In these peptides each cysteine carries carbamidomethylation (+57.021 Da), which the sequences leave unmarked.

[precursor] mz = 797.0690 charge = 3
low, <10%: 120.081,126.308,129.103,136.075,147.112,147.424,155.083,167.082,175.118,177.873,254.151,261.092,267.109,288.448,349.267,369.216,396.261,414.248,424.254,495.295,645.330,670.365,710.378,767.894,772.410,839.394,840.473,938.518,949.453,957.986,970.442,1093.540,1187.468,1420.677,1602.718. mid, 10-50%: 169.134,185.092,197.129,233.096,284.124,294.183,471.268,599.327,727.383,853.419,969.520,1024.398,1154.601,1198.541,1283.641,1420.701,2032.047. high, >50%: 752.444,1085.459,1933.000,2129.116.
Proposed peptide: EMPVGGLATLHEGQELGAGAGPAAR (99%)
Chemical formula: C101H165N31O34S
Share of listed intensity explained: 59%
Backbone bonds with an ion: 14 of 24
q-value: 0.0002
Protein's organism: Trichoplusia ni
Explained peaks:
155.083	int GP
169.134	int PV-28
175.118	y1
197.129	int PV
233.096	a2
254.151	int PVG
261.092	b2
267.109	int HE
414.248	y4
424.254	int PVGGL
471.268	y5
495.295	int PVGGLA
599.327	y7
670.365	y8
710.378	y23^3
727.383	y9
840.473	y10
957.986	y21-18^2
969.520	b10
1154.601	y13
1283.641	y14
1420.677	b14
1420.701	y15
1933.000	y21
2032.047	y22
2129.116	y23

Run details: Species in the dataset: Spodoptera frugiperda and Trichoplusia ni. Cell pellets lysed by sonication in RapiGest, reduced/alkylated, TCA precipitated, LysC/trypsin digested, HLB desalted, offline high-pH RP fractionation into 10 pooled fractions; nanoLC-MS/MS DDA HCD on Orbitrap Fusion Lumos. Proteins were cut into peptides with trypsin. The software merged each recognised isotope cluster into one peak at charge 1.